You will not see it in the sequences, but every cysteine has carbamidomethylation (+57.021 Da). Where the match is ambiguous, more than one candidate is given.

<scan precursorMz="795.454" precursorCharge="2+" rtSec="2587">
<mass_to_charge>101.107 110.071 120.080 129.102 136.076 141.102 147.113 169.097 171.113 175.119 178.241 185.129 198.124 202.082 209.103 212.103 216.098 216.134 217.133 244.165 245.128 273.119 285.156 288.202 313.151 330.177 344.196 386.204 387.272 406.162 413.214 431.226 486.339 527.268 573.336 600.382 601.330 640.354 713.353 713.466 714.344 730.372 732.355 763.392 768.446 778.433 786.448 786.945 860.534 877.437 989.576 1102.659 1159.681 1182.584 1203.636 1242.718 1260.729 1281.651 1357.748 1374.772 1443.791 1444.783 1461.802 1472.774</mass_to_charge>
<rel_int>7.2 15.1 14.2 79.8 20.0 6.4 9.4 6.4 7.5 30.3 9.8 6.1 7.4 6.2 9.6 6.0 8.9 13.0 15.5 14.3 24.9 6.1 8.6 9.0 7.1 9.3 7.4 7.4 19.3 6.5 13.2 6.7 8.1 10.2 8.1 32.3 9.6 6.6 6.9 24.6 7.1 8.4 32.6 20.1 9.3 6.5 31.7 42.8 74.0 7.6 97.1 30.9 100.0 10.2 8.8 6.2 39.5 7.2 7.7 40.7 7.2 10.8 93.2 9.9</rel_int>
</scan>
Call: KSNTGLEFINVVIR (99%)
Mods: none; Chemical formula: C71H120N20O21; Calculated mass: 1588.8937 Da; Observed mass: 1588.893 Da; Stretches of unproven order: none
Assignments:
101.107,a1
120.080,imm(F)
171.113,GL internal
175.119,y1
198.124,b2-H2O
202.082,SN internal
216.098,NT internal
216.134,b2
273.119,NTG internal
288.202,y2
313.151,b3-NH3
330.177,b3
386.204,NTGL internal
387.272,y3
413.214,b4-H2O
431.226,b4
486.339,y4
573.336,a6
600.382,y5
601.330,b6
713.466,y6
730.372,b7
786.448,precursor-H2O^2
786.945,precursor-NH3^2
860.534,y7
877.437,b8
989.576,y8
1102.659,y9
1159.681,y10
1203.636,b11
1242.718,y11-H2O
1260.729,y11
1357.748,y12-NH3
1374.772,y12
1443.791,y13-H2O
1444.783,y13-NH3
1461.802,y13

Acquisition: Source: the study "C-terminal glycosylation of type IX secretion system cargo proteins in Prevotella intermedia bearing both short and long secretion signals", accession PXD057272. The sample comes from Prevotella intermedia ATCC 25611 = DSM 20706. Conditions of this sample: strain: ATCC 25611; medium: brain-heart infusion and tryptic soy broth with hemin, vitamin K and cysteine; time: 24 h growth. Proteins were cut into peptides with trypsin. MS used: Orbitrap Fusion Lumos.